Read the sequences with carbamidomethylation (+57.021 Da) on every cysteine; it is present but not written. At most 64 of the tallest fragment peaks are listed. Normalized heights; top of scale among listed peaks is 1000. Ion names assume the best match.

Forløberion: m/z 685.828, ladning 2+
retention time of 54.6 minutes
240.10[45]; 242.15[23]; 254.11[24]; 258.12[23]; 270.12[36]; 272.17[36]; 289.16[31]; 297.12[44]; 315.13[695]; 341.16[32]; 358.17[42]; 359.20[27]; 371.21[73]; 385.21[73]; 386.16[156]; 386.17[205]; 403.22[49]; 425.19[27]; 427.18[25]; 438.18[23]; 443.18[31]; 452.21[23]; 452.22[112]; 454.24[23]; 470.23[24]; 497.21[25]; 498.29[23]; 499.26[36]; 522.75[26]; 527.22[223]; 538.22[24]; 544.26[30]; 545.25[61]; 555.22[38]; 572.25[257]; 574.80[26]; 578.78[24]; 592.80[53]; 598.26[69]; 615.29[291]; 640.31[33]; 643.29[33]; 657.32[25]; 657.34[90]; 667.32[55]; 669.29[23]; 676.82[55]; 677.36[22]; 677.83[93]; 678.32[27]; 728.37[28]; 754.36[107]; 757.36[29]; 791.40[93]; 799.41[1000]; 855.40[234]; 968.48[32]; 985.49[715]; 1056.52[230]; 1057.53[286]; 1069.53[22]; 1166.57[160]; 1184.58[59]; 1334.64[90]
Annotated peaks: y2 +NR (289.16), y3 +Y (452.22), y4 +Y (615.29), y6 +IA (799.41), y7 +W (985.49), y8 +A (1056.52), y9 +Q (1184.58), y9++ (592.80), y10++ +E (657.32), b3 +GEQ (315.13), b4 +A (386.17), b5 +W (572.25), y4-NH3 (598.26), y5-NH3 (669.29), b3-H2O (297.12), b5-NH3 (555.22), b6-H2O (667.32), a4 (358.17), parent-H2O++ (676.82), int AW (258.12), int QAWI (499.26), y8 13C (1057.53)
Potential peptides: {"GEQAWIAYYNR": "very strong"}
Formula: C63H87N17O18; Bond coverage: 8 of 10; Taxon: Flavobacterium johnsoniae; Measured neutral mass: 1369.641 Da; Residues whose order the peaks leave open: I6-A7, N10-R11

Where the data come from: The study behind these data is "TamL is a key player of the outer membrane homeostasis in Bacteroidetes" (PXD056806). The sample analysed here came from Flavobacterium johnsoniae. Protease used: trypsin. Which instrument? timsTOF Pro.